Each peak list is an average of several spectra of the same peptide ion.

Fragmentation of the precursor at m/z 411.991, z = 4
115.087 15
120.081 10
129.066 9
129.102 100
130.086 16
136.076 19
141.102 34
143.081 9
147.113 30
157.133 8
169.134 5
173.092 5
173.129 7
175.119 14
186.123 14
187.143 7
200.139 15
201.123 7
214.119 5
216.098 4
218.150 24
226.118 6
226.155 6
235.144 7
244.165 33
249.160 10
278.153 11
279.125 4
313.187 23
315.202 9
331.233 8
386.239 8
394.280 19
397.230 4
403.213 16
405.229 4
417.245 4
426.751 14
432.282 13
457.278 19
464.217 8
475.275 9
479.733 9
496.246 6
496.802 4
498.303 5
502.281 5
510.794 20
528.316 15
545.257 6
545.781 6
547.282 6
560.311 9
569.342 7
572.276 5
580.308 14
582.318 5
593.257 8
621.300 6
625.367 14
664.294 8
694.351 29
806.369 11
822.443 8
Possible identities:
1. (cam)-AKPVEKAAPAPAAAAPK	75%
2. AKPVE(cam)KAAPAPAAAAPK	15%
These differ only in where the modification sits.
Protein match: PTS system mannose-specific EIIAB component (manX, P69797); Position in protein: 131-147
Peak identities (top candidate): [(120.081, "b2-H2O++"), (129.066, "b1"), (129.102, "y1-H2O"), (130.086, "y1-NH3"), (147.113, "y1"), (214.119, "int. AAA"), (226.155, "y2-H2O"), (244.165, "y2"), (313.187, "y7++"), (315.202, "y3"), (386.239, "y4"), (397.230, "y9++"), (426.751, "b8++"), (457.278, "y5"), (475.275, "b9++"), (502.281, "b10-NH3++"), (510.794, "b10++"), (528.316, "y6"), (582.318, "b5"), (625.367, "y7")]

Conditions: In terms of species, the sample is from Escherichia coli. Fragmentation used: HCD.